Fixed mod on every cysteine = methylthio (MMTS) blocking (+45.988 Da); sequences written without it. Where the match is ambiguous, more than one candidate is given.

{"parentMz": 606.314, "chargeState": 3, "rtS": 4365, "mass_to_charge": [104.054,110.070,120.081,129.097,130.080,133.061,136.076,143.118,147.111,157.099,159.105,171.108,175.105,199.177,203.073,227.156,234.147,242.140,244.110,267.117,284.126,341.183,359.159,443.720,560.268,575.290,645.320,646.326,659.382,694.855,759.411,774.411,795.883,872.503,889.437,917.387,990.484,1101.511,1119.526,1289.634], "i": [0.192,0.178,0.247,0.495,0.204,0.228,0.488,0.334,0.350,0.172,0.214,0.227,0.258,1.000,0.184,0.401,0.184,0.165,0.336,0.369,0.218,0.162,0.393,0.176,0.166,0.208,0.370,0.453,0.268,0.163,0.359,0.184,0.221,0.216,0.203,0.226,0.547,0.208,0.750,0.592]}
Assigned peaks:
- y1, 147.111
- y5, 659.382
- y6, 774.411
- y7, 889.437
- y8, 990.484
- y9, 1119.526
- y9²⁺, 560.268
- y11, 1289.634
- y11²⁺, 645.320
- y12²⁺, 694.855
- y14²⁺, 795.883
- y9-H2O, 1101.511
- int. VG, 157.099
- int. DSVG, 359.159
Likeliest peptide: ILDSVGIETDDERLNK
Probability correct: 0.99
Modifications: none
Intensity explained: 37%
Backbone bonds with an ion: 9 of 15
Organism: Gallus gallus
Measured neutral mass: 1815.920 Da

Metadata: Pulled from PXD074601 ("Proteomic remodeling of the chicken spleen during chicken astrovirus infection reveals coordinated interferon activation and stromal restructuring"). The biological material was derived from Gallus gallus. Experimental condition: strain: specific-pathogen-free White Leghorn; material: spleen; time: 4 days post-infection. Protease for the digest: trypsin. Instrument: Q Exactive.